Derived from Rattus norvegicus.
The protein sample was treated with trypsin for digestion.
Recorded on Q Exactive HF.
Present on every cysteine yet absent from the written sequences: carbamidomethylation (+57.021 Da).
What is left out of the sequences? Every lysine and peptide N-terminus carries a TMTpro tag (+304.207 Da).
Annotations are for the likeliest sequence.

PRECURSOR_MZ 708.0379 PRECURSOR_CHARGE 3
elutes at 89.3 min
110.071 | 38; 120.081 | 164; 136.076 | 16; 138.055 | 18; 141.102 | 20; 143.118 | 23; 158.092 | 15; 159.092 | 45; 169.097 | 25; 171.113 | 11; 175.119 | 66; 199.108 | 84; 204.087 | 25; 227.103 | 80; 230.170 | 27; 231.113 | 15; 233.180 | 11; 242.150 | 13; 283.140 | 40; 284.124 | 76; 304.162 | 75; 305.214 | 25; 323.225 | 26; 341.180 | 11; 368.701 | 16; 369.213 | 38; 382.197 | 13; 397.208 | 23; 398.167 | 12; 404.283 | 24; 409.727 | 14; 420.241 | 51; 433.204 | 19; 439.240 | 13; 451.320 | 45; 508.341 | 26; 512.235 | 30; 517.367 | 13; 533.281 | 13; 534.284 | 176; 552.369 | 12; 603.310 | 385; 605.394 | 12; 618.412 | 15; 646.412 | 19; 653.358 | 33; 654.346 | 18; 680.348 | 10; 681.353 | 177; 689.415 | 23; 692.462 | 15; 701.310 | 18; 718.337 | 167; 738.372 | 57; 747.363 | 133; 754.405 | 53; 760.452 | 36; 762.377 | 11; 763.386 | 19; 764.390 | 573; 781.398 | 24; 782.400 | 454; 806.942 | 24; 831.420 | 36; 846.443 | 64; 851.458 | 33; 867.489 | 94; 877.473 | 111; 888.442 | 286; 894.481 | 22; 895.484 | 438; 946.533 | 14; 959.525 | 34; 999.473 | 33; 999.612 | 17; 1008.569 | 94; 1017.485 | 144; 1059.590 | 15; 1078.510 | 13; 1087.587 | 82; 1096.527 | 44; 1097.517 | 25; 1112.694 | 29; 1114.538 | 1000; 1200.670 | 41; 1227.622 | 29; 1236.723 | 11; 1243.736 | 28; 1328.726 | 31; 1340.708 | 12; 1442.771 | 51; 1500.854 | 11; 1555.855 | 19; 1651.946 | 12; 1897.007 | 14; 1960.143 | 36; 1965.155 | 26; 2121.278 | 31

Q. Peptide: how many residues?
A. Residue count: 16.

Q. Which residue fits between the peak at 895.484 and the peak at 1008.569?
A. Observed difference: 113.085. Matching residue: leucine or isoleucine (L/I). Residue mass: 113.084.

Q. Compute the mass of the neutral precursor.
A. Result 2121.092 Da; calc: (m/z − 1.00728) × 3.

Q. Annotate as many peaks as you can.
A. y1 +R at 175.119 | y2 +E at 304.162 | y3 +E at 433.204 | y5 +GI at 603.310 | y6 +N[Deamidated] at 718.337 | y7 +I at 831.420 | y8 +G at 888.442 | y9 +E at 1017.485 | y10 +P at 1114.538 | y11 +I at 1227.622 | y12 +L at 1340.708 | b1 +D at 420.241 | b2 +N at 534.284 | b3 +F at 681.353 | b4 +T at 782.400 | b5 +L at 895.484 | b6 +I at 1008.569 | y1-NH3 at 158.092 | y6-NH3 at 701.310 | y9-H2O at 999.473 | y10-H2O at 1096.527 | y10-NH3 at 1097.517 | b4-H2O at 764.390 | b5-H2O at 877.473 | a3 at 653.358 | a4 at 754.405 | a5 at 867.489 | internal GI-CO at 143.118 | internal GI at 171.113 | internal PE-CO at 199.108 | internal PE at 227.103 | internal PEG at 284.124 | internal IPEG at 397.208 | internal PEGIN[Deamidated] at 512.235 | imm. F at 120.081 | intact tag at 305.214

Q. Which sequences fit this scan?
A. DNFTLIPEGIN[Deamidated]GIEER, probability 99%

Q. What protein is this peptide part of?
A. Dihydropyrimidinase-related protein 4 (Dpysl4, Q62951), residues 338 to 353.

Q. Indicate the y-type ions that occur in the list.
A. y1, y2, y3, y5, y6, y7, y8, y9, y10, y11 and y12.

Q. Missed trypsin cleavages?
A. The peptide contains none.

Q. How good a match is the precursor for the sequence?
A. The calculated m/z is 708.0378, so the error is +0.2 ppm.